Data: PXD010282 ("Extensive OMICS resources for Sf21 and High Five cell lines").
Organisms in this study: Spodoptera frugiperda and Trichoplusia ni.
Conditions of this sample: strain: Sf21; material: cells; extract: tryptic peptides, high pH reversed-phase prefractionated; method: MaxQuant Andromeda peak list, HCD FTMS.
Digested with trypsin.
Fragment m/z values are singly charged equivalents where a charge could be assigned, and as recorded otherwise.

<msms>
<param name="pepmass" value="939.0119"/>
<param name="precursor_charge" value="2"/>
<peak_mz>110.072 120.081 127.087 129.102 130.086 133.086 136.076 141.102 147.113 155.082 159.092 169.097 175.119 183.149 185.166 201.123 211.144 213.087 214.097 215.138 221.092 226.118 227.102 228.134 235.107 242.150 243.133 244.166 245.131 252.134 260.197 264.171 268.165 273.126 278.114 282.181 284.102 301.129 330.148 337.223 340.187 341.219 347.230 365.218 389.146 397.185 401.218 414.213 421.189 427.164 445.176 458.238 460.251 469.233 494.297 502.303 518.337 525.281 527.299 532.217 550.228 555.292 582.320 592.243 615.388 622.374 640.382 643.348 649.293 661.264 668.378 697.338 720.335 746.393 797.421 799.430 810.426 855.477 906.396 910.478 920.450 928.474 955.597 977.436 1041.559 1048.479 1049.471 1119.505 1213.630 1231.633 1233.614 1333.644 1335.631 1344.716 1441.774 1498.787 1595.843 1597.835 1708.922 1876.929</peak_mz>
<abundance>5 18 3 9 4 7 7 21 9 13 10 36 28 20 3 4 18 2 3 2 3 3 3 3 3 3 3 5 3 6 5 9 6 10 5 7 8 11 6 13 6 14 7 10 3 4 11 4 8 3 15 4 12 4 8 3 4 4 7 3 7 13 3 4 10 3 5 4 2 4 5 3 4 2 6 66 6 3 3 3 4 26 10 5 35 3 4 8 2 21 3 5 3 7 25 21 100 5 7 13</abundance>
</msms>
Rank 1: APLPGPLW(kyn)LEPLEAVDR
Posterior probability: 90%
Mods: oxidation to kynurenine on W8
Molecular formula: C87H137N21O25
Error: -0.1 ppm
Residues whose order the peaks leave open: A1-P2, P11-E13, A14-D16
Peak labels: 1595.843 (y14); 799.430 (y7); 169.097 (b2); 1041.559 (y9); 175.119 (y1); 928.474 (y8); 1441.774 (y12); 1231.633 (y10); 1498.787 (y13); 141.102 (a2); 183.149 (internal PL-CO); 211.144 (internal PL); 555.292 (internal PGPLW(kyn)); 155.082 (internal PG); 460.251 (y4); 401.218 (internal PLW(kyn)); 159.092 (imm. W); 365.218 (internal PLPG); 264.171 (b3-H2O); 1344.716 (y11); 282.181 (b3); 1708.922 (y15); 268.165 (internal LPG); 252.134 (internal PGP); 340.187 (internal LEP); 668.378 (internal PGPLW(kyn)L); 643.348 (internal PLW(kyn)LE); 458.238 (internal GPLW(kyn)); 127.087 (internal PG-CO); 243.133 (internal LE); 227.102 (internal EP); 215.138 (internal LE-CO); 1213.630 (y10-H2O)